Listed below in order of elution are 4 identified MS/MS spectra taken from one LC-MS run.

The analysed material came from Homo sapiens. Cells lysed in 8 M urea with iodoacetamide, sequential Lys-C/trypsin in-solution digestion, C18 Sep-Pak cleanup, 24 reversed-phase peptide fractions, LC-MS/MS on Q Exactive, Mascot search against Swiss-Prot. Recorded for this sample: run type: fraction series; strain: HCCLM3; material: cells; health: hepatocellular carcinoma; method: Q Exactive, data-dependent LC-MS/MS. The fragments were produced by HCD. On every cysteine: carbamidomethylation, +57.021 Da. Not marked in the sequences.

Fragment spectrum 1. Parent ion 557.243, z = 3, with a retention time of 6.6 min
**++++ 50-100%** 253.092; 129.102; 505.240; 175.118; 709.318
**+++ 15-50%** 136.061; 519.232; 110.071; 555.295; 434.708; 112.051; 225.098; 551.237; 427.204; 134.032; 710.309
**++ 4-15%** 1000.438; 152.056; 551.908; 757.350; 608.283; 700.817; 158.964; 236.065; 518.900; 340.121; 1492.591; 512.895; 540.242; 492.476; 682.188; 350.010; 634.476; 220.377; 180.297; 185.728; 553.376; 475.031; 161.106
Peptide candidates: {"DHSDSKDQSDKHDR": "almost certain"}
Order not shown by the fragments: S5-K6, D7-Q8, S9-D10, H12-D13
Fragment matches: H immonium = 110.071 | y1 = 175.118 | a2 = 225.098 | b2 = 253.092 | b3 = 340.121 | y3 = 427.204 | y13+++ = 518.900 | p-H2O+++ = 551.237 | y4 = 555.295 | y10++ = 608.283 | y12-NH3++ = 700.817 | y12++ = 709.318 | y6 = 757.350 | y8 = 1000.438

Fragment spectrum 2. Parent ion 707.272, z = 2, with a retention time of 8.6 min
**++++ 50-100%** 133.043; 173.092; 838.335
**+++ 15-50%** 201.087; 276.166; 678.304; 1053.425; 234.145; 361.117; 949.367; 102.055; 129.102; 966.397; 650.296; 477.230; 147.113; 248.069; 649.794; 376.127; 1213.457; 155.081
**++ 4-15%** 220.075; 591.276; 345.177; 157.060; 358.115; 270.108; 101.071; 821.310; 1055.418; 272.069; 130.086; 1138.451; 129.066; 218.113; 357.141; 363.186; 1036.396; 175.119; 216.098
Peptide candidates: {"AECSQCSNNESK": "almost certain"}
Order not shown by the fragments: A1-E2
Fragment matches: Q immonium = 101.071 | E immonium = 102.055 | y1-H2O = 129.102 | y1-NH3 = 130.086 | C(cam) immonium = 133.043 | y1 = 147.113 | a2 = 173.092 | b2 = 201.087 | int SQ = 216.098 | int CS-CO = 220.075 | y2 = 234.145 | int CS = 248.069 | y3-H2O = 345.177 | int CSQ-H2O = 358.115 | b3 = 361.117 | y3 = 363.186 | int CSQ = 376.127 | y4 = 477.230 | y5 = 591.276 | y6 = 678.304 | y7-NH3 = 821.310 | y7 = 838.335 | y8-NH3 = 949.367 | y8 = 966.397 | y9-NH3 = 1036.396 | y9 = 1053.425 | y10 = 1213.457

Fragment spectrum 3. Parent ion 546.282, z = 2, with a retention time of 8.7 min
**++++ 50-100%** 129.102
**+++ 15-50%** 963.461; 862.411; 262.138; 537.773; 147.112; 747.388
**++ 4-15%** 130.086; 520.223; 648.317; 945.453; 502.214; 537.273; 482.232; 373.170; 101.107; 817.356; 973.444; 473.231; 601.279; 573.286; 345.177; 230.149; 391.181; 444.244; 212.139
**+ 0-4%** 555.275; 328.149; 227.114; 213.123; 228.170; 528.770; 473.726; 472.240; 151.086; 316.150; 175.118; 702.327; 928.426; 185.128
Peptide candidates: {"KTDVKEEDK": "almost certain"}
Order not shown by the fragments: none
Fragment matches: a1 = 101.107 | y1-H2O = 129.102 | y1-NH3 = 130.086 | y1 = 147.112 | b2-H2O = 212.139 | b2-NH3 = 213.123 | int VK = 228.170 | b2 = 230.149 | y2 = 262.138 | y5-NH3++ = 316.150 | b3-NH3 = 328.149 | b3 = 345.177 | y3-H2O = 373.170 | y3 = 391.181 | b4 = 444.244 | int DVKE = 472.240 | b8++ = 473.231 | y8-NH3++ = 473.726 | y8++ = 482.232 | y4-H2O = 502.214 | y4 = 520.223 | p-H2O++ = 537.273 | p-NH3++ = 537.773 | y5 = 648.317 | y6 = 747.388 | y7 = 862.411 | b8-NH3 = 928.426 | b8 = 945.453 | y8 = 963.461

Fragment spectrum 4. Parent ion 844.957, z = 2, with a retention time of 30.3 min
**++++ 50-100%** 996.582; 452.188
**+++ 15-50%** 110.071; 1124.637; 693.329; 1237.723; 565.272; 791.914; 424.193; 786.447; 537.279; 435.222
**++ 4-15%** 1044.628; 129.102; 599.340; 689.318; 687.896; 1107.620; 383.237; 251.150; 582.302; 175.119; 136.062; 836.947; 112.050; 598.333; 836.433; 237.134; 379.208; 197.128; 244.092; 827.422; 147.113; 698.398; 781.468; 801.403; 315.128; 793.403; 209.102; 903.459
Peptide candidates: {"DQAHLQPLPTQVVSR": "almost certain"}
Order not shown by the fragments: D1-Q2, P7-L8, P9-S14
Fragment matches: H immonium = 110.071 | y1 = 175.119 | int AH = 209.102 | b2 = 244.092 | int HL = 251.150 | b3 = 315.128 | int HLQ = 379.208 | a4 = 424.193 | b4 = 452.188 | a5 = 537.279 | b5 = 565.272 | y12++ = 687.896 | b6 = 693.329 | y7 = 786.447 | b8 = 903.459 | y9 = 996.582 | y10-NH3 = 1107.620 | y10 = 1124.637 | y11 = 1237.723